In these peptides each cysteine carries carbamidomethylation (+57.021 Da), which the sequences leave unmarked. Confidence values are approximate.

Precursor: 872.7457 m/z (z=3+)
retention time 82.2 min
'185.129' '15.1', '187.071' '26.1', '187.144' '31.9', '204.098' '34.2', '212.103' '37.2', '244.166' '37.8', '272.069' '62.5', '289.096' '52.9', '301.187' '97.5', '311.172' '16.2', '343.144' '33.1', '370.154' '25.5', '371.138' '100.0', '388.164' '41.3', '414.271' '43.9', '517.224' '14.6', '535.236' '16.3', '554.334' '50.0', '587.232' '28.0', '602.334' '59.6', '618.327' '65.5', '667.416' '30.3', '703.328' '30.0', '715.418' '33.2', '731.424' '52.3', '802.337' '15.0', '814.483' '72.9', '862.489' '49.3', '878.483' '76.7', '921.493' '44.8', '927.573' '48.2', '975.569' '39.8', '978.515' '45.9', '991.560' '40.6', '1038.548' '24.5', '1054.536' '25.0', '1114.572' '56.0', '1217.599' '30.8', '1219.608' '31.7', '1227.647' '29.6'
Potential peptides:
* QCVFSVDTSNAGNNM[Oxidation]LFIGMIGPK [70%]
* QCVFSVDTSNAGNNMLFIGM[Oxidation]IGPK [20%]
From protein: Uncharacterized protein (DPMN_118122, A0A9D4JN80) | Residues: 3766-3789 | Species: Dreissena polymorpha
Assignments (first sequence):
371.14,b3-NH3+
301.19,y3+
272.07,b2-NH3+
602.33,y6+
289.10,b2+
862.49,y8+
414.27,y4+
388.16,b3+
975.57,y9+
244.17,y2+
715.42,y7+
703.33,b6-H2O+
370.15,b3-H2O+
535.24,b4+
517.22,b4-H2O+

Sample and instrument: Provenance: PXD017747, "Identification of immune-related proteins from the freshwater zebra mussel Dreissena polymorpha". Species sampled: Dreissena polymorpha. Proteins were cut into peptides with trypsin. Measured on Q Exactive HF.